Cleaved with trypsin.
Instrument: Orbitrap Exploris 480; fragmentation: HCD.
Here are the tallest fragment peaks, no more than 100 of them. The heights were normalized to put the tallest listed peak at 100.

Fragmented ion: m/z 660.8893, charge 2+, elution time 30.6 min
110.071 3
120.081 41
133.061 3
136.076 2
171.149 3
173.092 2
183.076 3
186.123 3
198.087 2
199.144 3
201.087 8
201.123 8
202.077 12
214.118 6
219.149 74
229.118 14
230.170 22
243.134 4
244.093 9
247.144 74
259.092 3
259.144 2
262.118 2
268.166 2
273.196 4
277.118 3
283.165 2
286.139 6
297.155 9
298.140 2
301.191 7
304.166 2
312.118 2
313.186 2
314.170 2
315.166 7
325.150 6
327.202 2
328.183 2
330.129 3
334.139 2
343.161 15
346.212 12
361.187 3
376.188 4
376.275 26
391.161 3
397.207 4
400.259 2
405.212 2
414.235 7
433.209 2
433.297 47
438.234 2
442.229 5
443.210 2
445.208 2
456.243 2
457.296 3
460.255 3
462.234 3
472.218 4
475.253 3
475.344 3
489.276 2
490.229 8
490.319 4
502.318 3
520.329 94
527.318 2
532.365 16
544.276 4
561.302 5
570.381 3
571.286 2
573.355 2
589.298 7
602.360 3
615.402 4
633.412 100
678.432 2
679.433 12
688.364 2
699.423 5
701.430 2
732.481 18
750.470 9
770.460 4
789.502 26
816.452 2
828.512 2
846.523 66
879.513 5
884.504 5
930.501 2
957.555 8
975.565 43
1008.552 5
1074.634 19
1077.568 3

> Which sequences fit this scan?
FVVEGGVLSGK(+229.16), 99%

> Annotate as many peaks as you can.
y1 +K(+229.16) 376.28, y2 +G 433.30, y3 +S 520.33, y4 +L 633.41, y5 +V 732.48, y6 +G 789.50, y7 +G 846.52, y8 +E 975.57, y9 +V 1074.63, b2 +FV 247.14, b3 +V 346.21, b4 +E 475.25, b6 +GG 589.30, b7 +V 688.36, y3-H2O 502.32, y4-H2O 615.40, y7-H2O 828.51, y8-H2O 957.56, b6-H2O 571.29, a2 219.15, a6 561.30, VV-CO internal 171.15, VV internal 199.14, LS internal 201.12, GGV internal 214.12, VE internal 229.12, EGG internal 244.09, VEG internal 286.14, GGVL internal 327.20, VEGG internal 343.16, imm(F) 120.08, cleaved tag 230.17

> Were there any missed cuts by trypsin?
Zero.

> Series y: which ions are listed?
y1, y2, y3, y4, y5, y6, y7, y8 and y9.

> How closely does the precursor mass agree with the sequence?
Error in ppm: -0.9 (calculated m/z 660.8899).

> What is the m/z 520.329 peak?
m/z: 520.329 | Ion: y3 | Description: the last 3 residues (SGK), charge 1+